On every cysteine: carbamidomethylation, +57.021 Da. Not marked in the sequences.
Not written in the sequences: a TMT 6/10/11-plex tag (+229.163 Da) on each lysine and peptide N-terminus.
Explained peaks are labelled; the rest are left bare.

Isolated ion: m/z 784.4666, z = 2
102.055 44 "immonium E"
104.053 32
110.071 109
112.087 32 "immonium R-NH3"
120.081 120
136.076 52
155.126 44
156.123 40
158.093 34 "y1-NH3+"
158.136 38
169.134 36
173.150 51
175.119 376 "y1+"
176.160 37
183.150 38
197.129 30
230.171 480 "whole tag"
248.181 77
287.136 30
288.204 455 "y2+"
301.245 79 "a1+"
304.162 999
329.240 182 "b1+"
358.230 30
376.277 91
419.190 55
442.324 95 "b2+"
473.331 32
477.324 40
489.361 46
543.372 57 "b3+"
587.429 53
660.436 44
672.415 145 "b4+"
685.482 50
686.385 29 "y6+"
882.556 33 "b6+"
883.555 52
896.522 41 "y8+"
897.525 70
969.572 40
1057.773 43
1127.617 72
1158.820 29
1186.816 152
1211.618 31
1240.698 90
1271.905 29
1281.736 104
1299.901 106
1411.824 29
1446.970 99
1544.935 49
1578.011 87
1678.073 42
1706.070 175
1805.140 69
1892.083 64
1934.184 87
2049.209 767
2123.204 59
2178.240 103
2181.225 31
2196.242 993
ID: VITEPIPVSDLR (0.99)
Calculated mass: 1566.9184 Da
Mass error: +0.2 ppm
Bond coverage: 7 of 11
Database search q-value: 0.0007
Neutral mass: 1566.919 Da
Order taken from the database: P5-I6, P7-D10

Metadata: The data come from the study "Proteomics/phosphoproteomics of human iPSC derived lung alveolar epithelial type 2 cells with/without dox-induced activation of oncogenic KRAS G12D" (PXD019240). The origin of the sample is Homo sapiens. Experimental condition: strain: iPSC line with NKX2-1 GFP and SFTPC tdTomato reporters; material: iPSC-derived alveolar epithelial type 2 cells; genotype: doxycycline-inducible KRAS G12D in AAVS1; extract: whole proteome; tmt mix: doxycycline vs vehicle. The protein sample was treated with trypsin for digestion. Recorded on Q Exactive HF-X. These are deconvoluted peaks, so an ion of higher charge, the precursor included, can appear at its 1+ m/z.